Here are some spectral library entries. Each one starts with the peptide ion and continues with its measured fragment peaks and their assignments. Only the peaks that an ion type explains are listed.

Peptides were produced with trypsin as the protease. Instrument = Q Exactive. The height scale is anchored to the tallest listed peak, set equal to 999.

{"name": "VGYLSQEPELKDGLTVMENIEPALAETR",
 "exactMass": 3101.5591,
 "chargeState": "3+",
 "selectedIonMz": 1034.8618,
 "MZ": [757.421, 886.463, 1373.677, 1242.635, 1113.592, 999.548, 320.160, 777.380, 1573.793, 276.167, 2326.202, 1472.744, 476.246, 2670.336, 405.249, 1225.606, 1858.924, 868.453, 1743.891, 589.332, 340.187, 1356.653, 1096.558, 648.338, 1116.560, 759.366, 216.098, 227.103, 660.369, 334.176, 1219.121, 357.177, 421.209, 345.141, 1155.091, 244.093, 375.133, 353.218, 482.264, 286.140, 1050.558, 221.093, 1003.479, 749.382, 583.313, 458.224, 258.108, 329.182, 357.214, 865.455, 433.245, 994.015, 630.321, 256.165, 230.113],
 "i": [999, 626, 463, 347, 331, 233, 186, 131, 119, 111, 109, 105, 100, 99, 75, 69, 66, 65, 62, 61, 51, 51, 50, 47, 45, 45, 42, 40, 39, 33, 32, 31, 27, 26, 26, 25, 25, 25, 25, 24, 24, 23, 23, 23, 23, 22, 22, 21, 21, 21, 20, 20, 18, 18, 17],
 "label": ["y7", "y8", "y12", "y11", "y10", "y9", "b3", "b7", "y14", "y2", "y21", "y13", "y4", "y24", "a4", "y11-NH3", "y17", "y8-H2O", "y16", "y5", "int. PEL", "y12-NH3", "y10-NH3", "b6", "b10", "b7-H2O", "int. SQ", "int. EP", "y6", "int. GYL", "y22-H2O^2", "int. ENI", "int. GYLS", "int. SQE", "y21-NH3^2", "int. EN", "int. MEN", "int. PALA", "int. PALAE", "int. DGL", "y19^2", "int. GY", "b9", "a7", "int. PELKD", "int. LSQE", "int. QE", "int. LSQ", "int. LKD", "b16^2", "b4", "y18^2", "b6-H2O", "int. ALA", "y4-NH3^2"]}
Confidence: 0.99

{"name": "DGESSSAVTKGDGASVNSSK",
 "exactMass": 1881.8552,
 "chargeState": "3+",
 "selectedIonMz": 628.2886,
 "MZ": [921.425, 1150.570, 1581.769, 1407.708, 749.378, 173.055, 1494.735, 1049.515, 302.099, 435.219, 289.114, 525.263, 1320.678, 864.404, 284.088, 230.150, 321.179, 621.319, 187.071, 903.413, 228.098, 1563.755, 274.103, 234.144, 159.076, 244.092, 333.140, 1249.641, 147.112, 402.197, 695.350, 157.061, 534.289, 371.119, 199.072, 175.072, 171.113, 418.196, 258.144, 246.108, 846.903, 217.082, 389.128, 359.191, 566.785, 738.864, 855.917, 143.118, 345.177, 141.066, 216.133, 272.161],
 "i": [999, 707, 638, 446, 393, 348, 288, 277, 267, 236, 212, 210, 175, 173, 159, 147, 144, 139, 136, 130, 123, 111, 109, 103, 98, 96, 79, 77, 76, 69, 67, 65, 65, 59, 58, 56, 51, 50, 50, 49, 46, 45, 43, 43, 42, 40, 38, 38, 37, 36, 34, 32],
 "label": ["y10", "y12", "y17", "y15", "y8", "b2", "y16", "y11", "b3", "y4", "int. NSS", "y11^2", "y14", "y9", "b3-H2O", "int. TK", "y3", "y6", "int. GE", "y10-H2O", "int. SSA-H2O", "y17-H2O", "a3", "y2", "int. SA", "int. DGA", "int. SSSA", "y13", "y1", "int. TKGD", "y15-H2O^2", "int. SS-H2O", "y5", "b4-H2O", "int. ES-H2O", "int. SS", "int. AV", "y4-NH3", "int. SAV", "int. SSA", "y18-H2O^2", "int. ES", "b4", "int. SAVT", "y12-H2O^2", "y16-H2O^2", "y18^2", "int. AV-CO", "int. SSAV", "int. SA-H2O", "y2-H2O", "int. AVT"]}
Confidence: 0.90

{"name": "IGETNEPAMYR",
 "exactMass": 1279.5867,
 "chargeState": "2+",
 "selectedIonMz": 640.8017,
 "MZ": [637.312, 175.119, 1167.508, 880.398, 981.446, 171.113, 766.355, 300.152, 469.223, 338.182, 620.287, 748.343, 540.260, 143.118, 345.140, 1110.488, 1149.496, 158.092, 319.160, 327.128, 575.251, 498.220, 104.053],
 "i": [999, 289, 236, 228, 207, 198, 163, 101, 73, 67, 60, 50, 50, 46, 45, 35, 34, 33, 31, 31, 24, 23, 21],
 "label": ["y5", "y1", "y10", "y7", "y8", "b2", "y6", "b3", "y3", "y2", "y5-NH3", "y6-H2O", "y4", "a2", "int. ETN", "y9", "y10-H2O", "y1-NH3", "y5^2", "int. ETN-H2O", "y10-H2O^2", "b5-NH3", "M immonium"]}
Confidence: 0.99

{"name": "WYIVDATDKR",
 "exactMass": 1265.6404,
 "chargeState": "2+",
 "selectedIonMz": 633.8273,
 "MZ": [322.155, 303.214, 804.420, 917.505, 175.119, 350.150, 705.352, 590.325, 159.092, 1080.568, 136.076, 463.234, 185.165, 625.313, 519.290, 213.160, 112.087, 459.758, 459.255, 899.497, 688.327],
 "i": [999, 805, 800, 740, 664, 578, 532, 384, 364, 179, 139, 104, 100, 62, 58, 54, 44, 38, 36, 35, 29],
 "label": ["a2", "y2", "y7", "y8", "y1", "b2", "y6", "y5", "W immonium", "y9", "Y immonium", "b3", "int. IV-CO", "precursor-NH3^2", "y4", "int. IV", "R-NH3 immonium", "y8^2 iso1", "y8^2", "y8-H2O", "y6-NH3"]}
Confidence: 0.99

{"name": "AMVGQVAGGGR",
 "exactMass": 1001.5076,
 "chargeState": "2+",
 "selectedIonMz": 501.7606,
 "MZ": [701.369, 175.090, 417.220, 203.085, 516.290, 72.081, 800.437, 346.184, 129.102, 285.156, 644.348, 157.098, 186.087, 684.343, 228.135, 302.153, 104.053, 158.094, 400.194, 289.163, 329.157, 627.322, 384.225, 359.175, 243.109, 171.113],
 "i": [999, 945, 792, 782, 554, 478, 372, 326, 302, 263, 184, 129, 121, 103, 98, 81, 79, 78, 67, 65, 57, 55, 40, 28, 27, 27],
 "label": ["y8", "a2", "y5", "b2", "y6", "V immonium", "y9", "y4", "int. VG-CO", "int. VGQ", "y7", "int. VG", "int. GQ", "y8-NH3", "int. QV", "b3", "M immonium", "y1-NH3", "y5-NH3", "y3", "y4-NH3", "y7-NH3", "int. VGQV", "b4", "int. AGGG", "int. VA"]}
Confidence: 0.99